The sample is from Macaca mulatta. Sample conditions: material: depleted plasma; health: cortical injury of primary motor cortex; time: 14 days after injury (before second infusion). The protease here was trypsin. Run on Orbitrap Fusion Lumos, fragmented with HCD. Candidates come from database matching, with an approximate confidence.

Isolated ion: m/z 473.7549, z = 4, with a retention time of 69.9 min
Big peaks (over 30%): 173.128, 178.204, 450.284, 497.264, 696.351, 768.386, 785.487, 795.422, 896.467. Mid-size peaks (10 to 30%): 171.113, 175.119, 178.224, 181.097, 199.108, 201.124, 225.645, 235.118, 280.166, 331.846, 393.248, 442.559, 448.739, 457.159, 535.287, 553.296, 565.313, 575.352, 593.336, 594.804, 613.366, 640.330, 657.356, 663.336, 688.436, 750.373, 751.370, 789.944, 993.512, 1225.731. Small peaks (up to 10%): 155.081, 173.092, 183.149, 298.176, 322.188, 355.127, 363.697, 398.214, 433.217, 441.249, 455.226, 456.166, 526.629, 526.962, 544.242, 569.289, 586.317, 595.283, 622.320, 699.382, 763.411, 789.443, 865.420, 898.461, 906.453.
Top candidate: EALKESQLPTVMDFRK
Certainty: very likely
Modified residues: none | Chemical formula: C83H138N22O26S | Theoretical neutral mass: 1890.9873 Da | Precursor mass error: +1.7 ppm | Cleavages seen: 6 of 15 | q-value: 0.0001
Labelled peaks:
m/z 497.264: y(8)(2+)
m/z 696.351: y(5)
m/z 795.422: y(6)
m/z 896.467: y(7)
m/z 450.284: y(3)
m/z 768.386: b(7)-H2O
m/z 565.313: y(4)
m/z 171.113: PT-CO internal
m/z 553.296: b(5)-H2O
m/z 199.108: PT internal
m/z 448.739: y(7)(2+)
m/z 181.097: PT-H2O internal
m/z 225.645: y(3)(2+)
m/z 331.846: y(8)(3+)
m/z 280.166: PTV-H2O internal
m/z 993.512: y(8)
m/z 640.330: b(6)-H2O
m/z 298.176: PTV internal
m/z 398.214: y(6)(2+)
m/z 173.092: a(2)
m/z 544.242: PTVMD internal
Looks chimeric with: LSINTHPSQKPLSITVR, 4+, precursor 473.52. Ions: y(1) 175.119, b(2) 201.124, y(5) 575.352, y(6) 688.436, b(7) 763.411, y(7) 785.487, y(11) 1225.731